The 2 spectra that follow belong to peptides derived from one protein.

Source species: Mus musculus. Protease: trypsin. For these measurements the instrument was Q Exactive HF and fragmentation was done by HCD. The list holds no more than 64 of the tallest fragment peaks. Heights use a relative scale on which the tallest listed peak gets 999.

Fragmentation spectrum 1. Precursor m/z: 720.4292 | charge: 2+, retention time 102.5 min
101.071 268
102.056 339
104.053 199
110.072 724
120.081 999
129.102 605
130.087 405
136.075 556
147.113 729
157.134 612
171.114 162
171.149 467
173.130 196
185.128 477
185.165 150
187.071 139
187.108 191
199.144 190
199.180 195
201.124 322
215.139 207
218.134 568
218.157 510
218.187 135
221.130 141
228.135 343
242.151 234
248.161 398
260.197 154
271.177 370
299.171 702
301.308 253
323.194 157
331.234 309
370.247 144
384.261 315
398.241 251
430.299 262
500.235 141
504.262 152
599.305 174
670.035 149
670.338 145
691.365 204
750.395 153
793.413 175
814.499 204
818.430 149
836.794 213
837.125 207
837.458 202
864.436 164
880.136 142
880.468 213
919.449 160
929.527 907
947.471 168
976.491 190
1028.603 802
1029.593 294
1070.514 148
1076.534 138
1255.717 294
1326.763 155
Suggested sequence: IAGGLVDAEALVALK
Posterior probability: 99%
Ion assignments: 102.06 imm E | 129.10 y1-18 | 130.09 y1-17 | 147.11 y1 | 157.13 a2 | 185.13 b2 | 228.14 int GGL | 242.15 b3 | 260.20 y2 | 271.18 a4 | 299.17 b4 | 331.23 y3 | 430.30 y4 | 814.50 y8 | 929.53 y9 | 1028.60 y10 | 1255.72 y13 | 1326.76 y14

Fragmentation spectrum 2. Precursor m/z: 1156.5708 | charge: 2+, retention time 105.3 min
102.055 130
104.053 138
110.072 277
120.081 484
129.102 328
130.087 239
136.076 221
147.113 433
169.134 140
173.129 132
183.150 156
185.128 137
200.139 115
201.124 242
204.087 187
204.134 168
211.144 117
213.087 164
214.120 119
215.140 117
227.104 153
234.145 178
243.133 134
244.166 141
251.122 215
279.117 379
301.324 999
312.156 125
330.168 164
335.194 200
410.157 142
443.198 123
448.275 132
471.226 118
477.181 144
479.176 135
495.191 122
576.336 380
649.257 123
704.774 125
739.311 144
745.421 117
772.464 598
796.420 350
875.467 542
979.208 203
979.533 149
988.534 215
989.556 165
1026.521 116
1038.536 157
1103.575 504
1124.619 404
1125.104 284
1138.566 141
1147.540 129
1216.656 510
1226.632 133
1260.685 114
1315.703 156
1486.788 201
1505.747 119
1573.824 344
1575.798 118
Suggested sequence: MFMSELSGNVIDICPVGALTSK
Posterior probability: 99%
Ion assignments: 102.06 imm E | 104.05 imm M | 120.08 imm F | 129.10 y1-18 | 130.09 y1-17 | 147.11 y1 | 173.13 int LS-28 | 185.13 int AL | 201.12 int LS | 214.12 int NV | 215.14 int LT | 234.15 y2 | 243.13 int EL | 251.12 a2 | 279.12 b2 | 312.16 int SEL-18 | 330.17 int SEL | 335.19 y3 | 410.16 b3 | 448.28 y4 | 479.18 b4-18 | 495.19 int FMSE | 576.34 y6 | 739.31 b6 | 772.46 y8 | 875.47 y9 | 988.53 y10 | 1103.58 y11 | 1216.66 y12 | 1315.70 y13 | 1486.79 y15 | 1573.82 y16

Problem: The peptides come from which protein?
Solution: NADH-ubiquinone oxidoreductase 75 kDa subunit, mitochondrial (Ndufs1, Q91VD9).

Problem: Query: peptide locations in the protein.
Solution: MFMSELSGNVIDICPVGALTSK (213-234), IAGGLVDAEALVALK (341-355).

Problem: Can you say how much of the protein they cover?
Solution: Covered residues: 37/727 (5%).